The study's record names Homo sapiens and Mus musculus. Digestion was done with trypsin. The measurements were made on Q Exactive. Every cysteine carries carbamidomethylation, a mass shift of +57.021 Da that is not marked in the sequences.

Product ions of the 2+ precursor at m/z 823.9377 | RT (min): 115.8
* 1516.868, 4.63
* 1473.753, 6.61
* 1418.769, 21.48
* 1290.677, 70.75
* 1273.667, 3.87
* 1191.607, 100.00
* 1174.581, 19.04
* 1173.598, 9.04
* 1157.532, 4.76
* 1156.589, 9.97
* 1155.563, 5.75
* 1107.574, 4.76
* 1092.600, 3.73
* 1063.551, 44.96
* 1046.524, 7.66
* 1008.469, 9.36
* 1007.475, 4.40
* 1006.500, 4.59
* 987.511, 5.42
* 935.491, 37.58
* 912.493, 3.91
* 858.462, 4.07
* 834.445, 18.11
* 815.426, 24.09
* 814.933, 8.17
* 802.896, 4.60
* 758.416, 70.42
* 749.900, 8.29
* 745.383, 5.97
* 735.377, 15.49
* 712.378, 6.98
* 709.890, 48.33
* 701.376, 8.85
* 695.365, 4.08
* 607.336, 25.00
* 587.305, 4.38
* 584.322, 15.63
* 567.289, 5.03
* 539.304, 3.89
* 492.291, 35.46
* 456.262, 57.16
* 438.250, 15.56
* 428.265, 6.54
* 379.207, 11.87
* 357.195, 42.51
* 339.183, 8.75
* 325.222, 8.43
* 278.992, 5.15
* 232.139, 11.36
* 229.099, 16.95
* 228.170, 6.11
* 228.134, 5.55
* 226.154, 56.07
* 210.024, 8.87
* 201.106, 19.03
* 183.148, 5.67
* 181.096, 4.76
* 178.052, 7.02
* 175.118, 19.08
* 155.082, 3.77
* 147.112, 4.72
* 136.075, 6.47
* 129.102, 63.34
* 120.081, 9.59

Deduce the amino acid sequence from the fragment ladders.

Precursor record: m/z 823.9377 | charge 2+ | neutral mass 1645.861 Da.

y series, read from the C-terminus, starting from water plus a proton (19.018):
y1 175.118: +156.100 = R
y2 232.139: +57.021 = G
y3 379.207: +147.068 = F
y4 492.291: +113.084 = L/I
y6 735.377: +243.086 = perhaps D + Q, or E + N, or G + W (order unknown)
y7 834.445: +99.068 = V
y8 935.491: +101.046 = T
y9 1063.551: +128.060 = Q
y10 1191.607: +128.056 = Q
y11 1290.677: +99.070 = V
y12 1418.769: +128.092 = K
Final y -> MH+: 228.10 = perhaps D + L/I, or E + V, or M + P, or N + N (order unknown)

From the N-terminus, the b series, with one proton (1.007) as its origin:
b2 229.099: +228.092 = perhaps D + L/I, or E + V, or M + P, or N + N (order unknown)
b3 357.195: +128.096 = K
b4 456.262: +99.067 = V
b5 584.322: +128.060 = Q
b6 712.378: +128.056 = Q
b8 912.493: +200.115 = perhaps L/I + S, or T + V (order unknown)

Reading, N- to C-terminus: <gap 228.092>KVQQTV<gap 243.086>LFGR (unresolved stretches are given as masses). L is written for L/I.

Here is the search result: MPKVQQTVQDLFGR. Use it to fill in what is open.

The gap of 228.092 is MP, calculated 228.093.
The gap of 243.086 is QD, calculated 243.086.
Calculated mass 1645.861 Da; observed 1645.861 Da.

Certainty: high, 99%
Interpreted peaks: imm F = 120.081, y(1) = 175.118, a(2) = 201.106, int(PK) = 226.154, int(VQ) = 228.134, int(KV) = 228.170, b(2) = 229.099, y(2) = 232.139, int(PKV) = 325.222, b(3)-H2O = 339.183, b(3) = 357.195, y(3) = 379.207, a(4) = 428.265, b(4)-H2O = 438.250, b(4) = 456.262, y(4) = 492.291, b(5)-NH3 = 567.289, b(5) = 584.322, y(10)-H2O++ = 587.305, y(12)-NH3++ = 701.376, y(12)++ = 709.890, b(6) = 712.378, y(6) = 735.377, y(13)-NH3++ = 749.900, y(13)++ = 758.416, precursor-H2O++ = 814.933, precursor-NH3++ = 815.426, y(7) = 834.445, b(8) = 912.493, y(8) = 935.491, y(9)-NH3 = 1046.524, y(9) = 1063.551, y(10)-H2O = 1173.598, y(10)-NH3 = 1174.581, y(10) = 1191.607, y(11) = 1290.677, y(12) = 1418.769